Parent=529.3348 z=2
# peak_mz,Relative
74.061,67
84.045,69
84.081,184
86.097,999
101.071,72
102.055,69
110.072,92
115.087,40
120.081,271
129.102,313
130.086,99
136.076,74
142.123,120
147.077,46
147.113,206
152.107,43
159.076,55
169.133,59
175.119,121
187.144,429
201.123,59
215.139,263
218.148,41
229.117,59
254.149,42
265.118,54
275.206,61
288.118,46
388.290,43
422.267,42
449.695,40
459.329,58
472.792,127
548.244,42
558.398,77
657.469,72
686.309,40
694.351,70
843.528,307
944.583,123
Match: LTGEVVALKK
Est. probability: 99%
PTMs: none; Precursor error: +0.7 ppm; Matched intensity: 76%; Backbone bonds with an ion: 8 of 9; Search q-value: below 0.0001; Source protein: Cyclin-dependent kinase 2 (CDK2, P24941); Observed mass: 1056.655 Da; Residues whose order the peaks leave open: G3-E4
Peaks accounted for: immonium T (74.061); immonium E-H2O (84.045); immonium K-NH3 (84.081); immonium L/I (86.097); immonium E (102.055); y_1-H2O (129.102); y_1-NH3 (130.086); y_1 (147.113); internal TG (159.076); a_2 (187.144); internal EV-CO (201.123); b_2 (215.139); internal EV (229.117); b_3-H2O (254.149); y_2 (275.206); internal TGE (288.118); y_3 (388.290); y_8++ (422.267); y_4 (459.329); y_9++ (472.792); y_5 (558.398); y_6 (657.469); y_8 (843.528); y_9 (944.583)

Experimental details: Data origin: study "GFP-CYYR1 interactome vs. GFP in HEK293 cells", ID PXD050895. The sample is from Homo sapiens. The study asks which proteins interact with the previously uncharacterised protein CYYR1. HEK293 cells were transfected with GFP-CYYR1 or GFP alone, and lysates were purified on GFP-Trap resin and compared by label-free quantitative proteomics, with five biological replicates per condition. The sample: strain: HEK293; material: cell lysate; extract: GFP-Trap affinity pull-down. Digestion protease: trypsin. The spectra come from Q Exactive HF-X, and fragmentation was by HCD.